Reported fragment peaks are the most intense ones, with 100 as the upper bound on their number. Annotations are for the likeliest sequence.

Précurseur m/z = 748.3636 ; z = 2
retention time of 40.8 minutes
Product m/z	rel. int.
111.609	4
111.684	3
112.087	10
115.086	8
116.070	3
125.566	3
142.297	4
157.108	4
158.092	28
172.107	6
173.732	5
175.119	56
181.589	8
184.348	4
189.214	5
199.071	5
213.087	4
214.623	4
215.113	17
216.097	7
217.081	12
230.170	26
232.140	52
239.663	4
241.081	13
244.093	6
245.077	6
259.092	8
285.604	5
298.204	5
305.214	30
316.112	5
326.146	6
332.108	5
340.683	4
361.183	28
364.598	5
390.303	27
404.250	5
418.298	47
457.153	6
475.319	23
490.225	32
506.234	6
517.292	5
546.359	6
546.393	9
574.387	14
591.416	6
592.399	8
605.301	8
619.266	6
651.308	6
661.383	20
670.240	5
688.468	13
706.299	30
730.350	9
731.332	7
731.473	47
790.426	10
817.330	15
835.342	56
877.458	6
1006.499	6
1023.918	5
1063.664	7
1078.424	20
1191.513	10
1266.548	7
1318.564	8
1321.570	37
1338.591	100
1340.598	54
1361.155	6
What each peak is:
immonium R-NH3 112.09
y1-H2O 157.11
y1-NH3 158.09
y1 175.12
ES-H2O internal 199.07
y2-NH3 215.11
ES internal 217.08
y2 232.14
EE-H2O internal 241.08
GAD internal 244.09
DE internal 245.08
EE internal 259.09
whole tag 305.21
ADE internal 316.11
DES internal 332.11
y3 361.18
a1 390.30
b1 418.30
b2 475.32
y4 490.23
b3 546.36
y5 619.27
b4 661.38
y6 706.30
b5 790.43
y7-H2O 817.33
y7 835.34
b6 877.46
b7 1006.50
y10 1078.42
First choice: [TMTpro]-LGADESEEEGR
Chance of being right: 0.99
Alternative assignments: nothing close
Modifications: a TMTpro tag on the N-terminus
Molecular formula: C54[13C]7H99N15[15N]2O26
Precursor mass error: +0.3 ppm
Intensity explained: 54%
Backbone bonds with an ion: 10 of 10
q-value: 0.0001
Protein: Nardilysin (Nrdc, Q8BHG1)
Protein positions: 80-90
Observed mass: 1494.713 Da

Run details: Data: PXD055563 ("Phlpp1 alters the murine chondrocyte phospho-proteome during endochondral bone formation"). Species: Mus musculus. The sample: material: chondrocytes; extract: total protein (unenriched); fraction: 07. The protein sample was treated with trypsin for digestion. Spectrometer: Orbitrap Fusion Lumos.